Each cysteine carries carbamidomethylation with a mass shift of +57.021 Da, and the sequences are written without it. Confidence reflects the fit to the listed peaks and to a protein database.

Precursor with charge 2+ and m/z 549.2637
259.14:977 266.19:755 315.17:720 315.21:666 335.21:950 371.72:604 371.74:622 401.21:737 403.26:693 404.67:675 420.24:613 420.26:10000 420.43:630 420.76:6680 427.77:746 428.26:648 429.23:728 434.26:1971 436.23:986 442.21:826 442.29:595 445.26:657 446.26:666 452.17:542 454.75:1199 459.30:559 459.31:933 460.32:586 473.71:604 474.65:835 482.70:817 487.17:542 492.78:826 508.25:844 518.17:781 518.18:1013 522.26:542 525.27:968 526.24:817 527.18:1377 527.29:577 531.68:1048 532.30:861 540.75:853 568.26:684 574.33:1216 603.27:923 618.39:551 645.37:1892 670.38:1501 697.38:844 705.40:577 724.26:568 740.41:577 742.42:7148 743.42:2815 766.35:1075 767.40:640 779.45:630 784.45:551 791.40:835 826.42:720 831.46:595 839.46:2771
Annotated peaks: y8++ at 420.26, y7 at 742.42, y7 isotope at 743.42, y8 at 839.46, y6 at 645.37, y5 at 574.33, b2 at 259.14, y4 at 459.31, y7++ at 371.74, y4-NH3 at 442.29
Best candidate: EEPPADLNGR
Confidence: 99%
PTMs: none | Molecular formula: C45H72N14O18 | Calculated mass: 1096.5149 Da | Error: -1.9 ppm | Intensity explained: 37% | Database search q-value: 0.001 | Measured neutral mass: 1096.513 Da

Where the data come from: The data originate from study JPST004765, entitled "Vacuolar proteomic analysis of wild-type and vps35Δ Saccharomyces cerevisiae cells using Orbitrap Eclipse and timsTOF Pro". Organism(s): Saccharomyces cerevisiae. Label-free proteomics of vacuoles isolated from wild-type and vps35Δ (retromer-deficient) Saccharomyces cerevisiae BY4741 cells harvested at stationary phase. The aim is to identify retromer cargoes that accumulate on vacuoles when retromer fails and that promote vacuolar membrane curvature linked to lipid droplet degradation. Sample conditions: strain: BY4741; material: isolated vacuoles; genotype: vps35 deletion; time: stationary phase. Peptides were produced with trypsin as the protease. Fragment masses are of low resolution, good to about 0.5 m/z.